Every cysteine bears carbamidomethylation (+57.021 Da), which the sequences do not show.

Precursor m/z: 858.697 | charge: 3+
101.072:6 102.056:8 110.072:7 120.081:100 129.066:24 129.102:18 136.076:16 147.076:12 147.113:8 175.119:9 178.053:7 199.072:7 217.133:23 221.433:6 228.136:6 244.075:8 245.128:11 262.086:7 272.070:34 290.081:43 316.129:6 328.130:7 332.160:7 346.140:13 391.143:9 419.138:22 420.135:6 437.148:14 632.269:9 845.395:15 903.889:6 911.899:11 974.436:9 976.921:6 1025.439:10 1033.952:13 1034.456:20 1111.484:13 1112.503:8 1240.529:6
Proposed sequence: ECFAPFSGGSFFEHEGRPLCEN [90%]
PTMs: only the fixed ones
Chemical formula: C113H156N30O36S2
Monoisotopic mass: 2573.0740 Da
Share of listed intensity explained: 68%
Bonds covered: 9 of 21
Taxon: Homo sapiens
Precursor neutral mass: 2573.069 Da
Assignments: a1 = 102.056 | immonium H = 110.072 | immonium F = 120.081 | internal PF-CO = 217.133 | internal PF = 245.128 | a2 = 262.086 | b2-H2O = 272.070 | b2 = 290.081 | internal PFS = 332.160 | b3-H2O = 419.138 | b3 = 437.148 | y5 = 632.269 | y7 = 845.395 | y16(2+) = 911.899 | y8 = 974.436 | y17-NH3(2+) = 976.921 | y18-NH3(2+) = 1025.439 | y18(2+) = 1033.952 | y18(2+) M+1 = 1034.456 | y9 = 1111.484 | y10 = 1240.529

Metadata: Source species: Homo sapiens. Spectra were acquired by HCD fragmentation.